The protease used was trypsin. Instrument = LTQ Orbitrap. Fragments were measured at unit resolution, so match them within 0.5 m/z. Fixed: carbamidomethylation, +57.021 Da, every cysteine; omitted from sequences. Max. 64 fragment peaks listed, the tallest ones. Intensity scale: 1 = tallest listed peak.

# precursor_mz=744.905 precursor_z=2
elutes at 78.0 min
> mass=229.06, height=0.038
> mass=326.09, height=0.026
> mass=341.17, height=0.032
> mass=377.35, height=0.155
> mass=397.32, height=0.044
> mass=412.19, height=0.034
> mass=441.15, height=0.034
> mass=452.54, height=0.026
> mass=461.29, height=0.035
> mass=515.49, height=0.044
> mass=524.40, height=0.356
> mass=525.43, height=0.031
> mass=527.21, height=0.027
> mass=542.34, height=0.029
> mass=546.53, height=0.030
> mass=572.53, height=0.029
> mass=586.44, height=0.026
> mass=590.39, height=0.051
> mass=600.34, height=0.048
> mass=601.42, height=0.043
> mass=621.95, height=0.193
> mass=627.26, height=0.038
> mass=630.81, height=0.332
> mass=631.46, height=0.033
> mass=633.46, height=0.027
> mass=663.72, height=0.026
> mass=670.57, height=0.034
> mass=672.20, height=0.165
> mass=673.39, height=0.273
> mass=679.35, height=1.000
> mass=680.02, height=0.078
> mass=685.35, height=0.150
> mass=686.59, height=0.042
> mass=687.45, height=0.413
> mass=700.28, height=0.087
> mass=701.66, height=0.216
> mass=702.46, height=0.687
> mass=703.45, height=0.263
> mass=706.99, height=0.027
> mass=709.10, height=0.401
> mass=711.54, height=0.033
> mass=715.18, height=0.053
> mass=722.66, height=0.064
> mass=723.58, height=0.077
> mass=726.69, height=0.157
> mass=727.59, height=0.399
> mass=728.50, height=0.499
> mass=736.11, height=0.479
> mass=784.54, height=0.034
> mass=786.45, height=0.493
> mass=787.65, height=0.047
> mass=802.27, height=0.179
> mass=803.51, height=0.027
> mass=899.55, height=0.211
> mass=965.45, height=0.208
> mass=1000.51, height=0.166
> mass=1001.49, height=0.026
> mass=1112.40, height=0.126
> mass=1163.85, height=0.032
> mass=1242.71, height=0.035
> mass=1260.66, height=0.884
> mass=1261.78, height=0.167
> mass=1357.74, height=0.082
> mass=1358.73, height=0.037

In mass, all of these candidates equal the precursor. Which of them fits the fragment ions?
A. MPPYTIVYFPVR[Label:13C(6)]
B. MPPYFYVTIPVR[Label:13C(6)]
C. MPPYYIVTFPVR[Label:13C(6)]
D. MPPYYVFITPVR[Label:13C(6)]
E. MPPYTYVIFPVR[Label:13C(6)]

A, which is MPPYTIVYFPVR[Label:13C(6)]. How many b and y ions does each candidate match? 18 for A, 10 for B, 12 for C, 10 for D and 15 for E.

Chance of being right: 0.99
Labelled peaks:
| m/z | ion |
|---|---|
| 229.06 | b2 |
| 326.09 | b3 |
| 377.35 | y3 |
| 461.29 | a4 |
| 524.40 | y4 |
| 525.43 | y4 iso1 |
| 590.39 | b5 |
| 621.95 | y10-H2O++ |
| 630.81 | y10++ |
| 679.35 | y11++ |
| 685.35 | b6-H2O |
| 687.45 | y5 |
| 736.11 | precursor-H2O++ |
| 784.54 | b7-H2O |
| 786.45 | y6 |
| 787.65 | y6 iso1 |
| 802.27 | b7 |
| 899.55 | y7 |
| 965.45 | b8 |
| 1000.51 | y8 |
| 1001.49 | y8 iso1 |
| 1112.40 | b9 |
| 1163.85 | y9 |
| 1242.71 | y10-H2O |
| 1260.66 | y10 |
| 1261.78 | y10 iso1 |
| 1357.74 | y11 |
| 1358.73 | y11 iso1 |